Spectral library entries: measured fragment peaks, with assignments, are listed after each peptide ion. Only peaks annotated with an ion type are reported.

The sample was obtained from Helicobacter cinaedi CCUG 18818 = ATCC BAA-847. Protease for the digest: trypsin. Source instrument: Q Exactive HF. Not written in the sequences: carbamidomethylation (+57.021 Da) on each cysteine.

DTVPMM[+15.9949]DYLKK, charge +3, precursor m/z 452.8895
    [129.102, 100%] = y(1)-H2O
    [189.087, 49%] = a(2)
    [136.076, 48%] = Imm-Y
    [147.113, 46%] = y(1)
    [521.259, 43%] = y(8) 2+
    [199.071, 36%] = b(2)-H2O
    [217.082, 36%] = b(2)
    [130.086, 35%] = y(1)-NH3
    [880.459, 27%] = y(7)-CH4SO
    [489.260, 25%] = y(8)-CH4SO 2+
    [944.458, 22%] = y(7)
    [749.418, 20%] = y(6)-CH4SO
    [491.165, 20%] = int PMM[+15.9949]D
    [275.207, 19%] = y(2)
    [813.417, 16%] = y(6)
    [298.140, 16%] = b(3)-H2O
    [426.134, 15%] = int M[+15.9949]DY
    [654.224, 12%] = int PMM[+15.9949]DY
    [376.136, 11%] = int PMM[+15.9949]
    [666.387, 8%] = y(5)
    [472.737, 8%] = y(7) 2+
    [104.053, 8%] = Imm-M
    [767.308, 7%] = int PMM[+15.9949]DYL
Probability correct: 98%

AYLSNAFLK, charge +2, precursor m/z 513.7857
    [136.076, 100%] = Imm-Y
    [207.113, 86%] = a(2)
    [129.102, 38%] = y(1)-H2O
    [235.108, 32%] = b(2)
    [679.381, 32%] = y(6)
    [792.460, 30%] = y(7)
    [120.081, 24%] = Imm-F
    [273.120, 23%] = int SNA
    [147.113, 21%] = y(1)
    [260.198, 14%] = y(2)
    [297.155, 13%] = int LSN-H2O
    [420.188, 12%] = int SNAF
    [130.086, 10%] = y(1)-NH3
    [315.167, 9%] = int LSN
    [407.265, 9%] = y(3)
Probability correct: 99%

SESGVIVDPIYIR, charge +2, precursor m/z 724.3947
    [661.404, 100%] = y(5)
    [988.586, 34%] = y(8)
    [875.499, 24%] = y(7)
    [217.082, 18%] = b(2)
    [776.429, 16%] = y(6)
    [343.125, 12%] = b(4)-H2O
    [189.087, 11%] = a(2)
    [244.129, 11%] = int SGV
    [432.209, 9%] = a(5)
    [175.119, 9%] = y(1)
    [442.194, 8%] = b(5)-H2O
    [1231.701, 8%] = y(11)
    [361.136, 6%] = b(4)
    [460.203, 6%] = b(5)
    [1144.674, 6%] = y(10)
    [185.166, 4%] = int VI-CO
    [304.114, 4%] = b(3)
    [759.402, 3%] = y(6)-NH3
    [1087.647, 3%] = y(9)
    [644.379, 3%] = y(5)-NH3
    [136.076, 3%] = Imm-Y
    [286.103, 3%] = b(3)-H2O
    [357.213, 3%] = int SGVI
    [226.118, 3%] = int SGV-H2O
    [555.280, 3%] = b(6)-H2O
    [288.203, 2%] = y(2)
    [249.159, 2%] = int IY-CO
    [199.072, 2%] = b(2)-H2O
    [277.155, 2%] = int IY
    [451.267, 2%] = y(3)
    [374.208, 2%] = int PIY
    [434.240, 2%] = y(3)-NH3
    [213.160, 2%] = int VI
Probability correct: 99%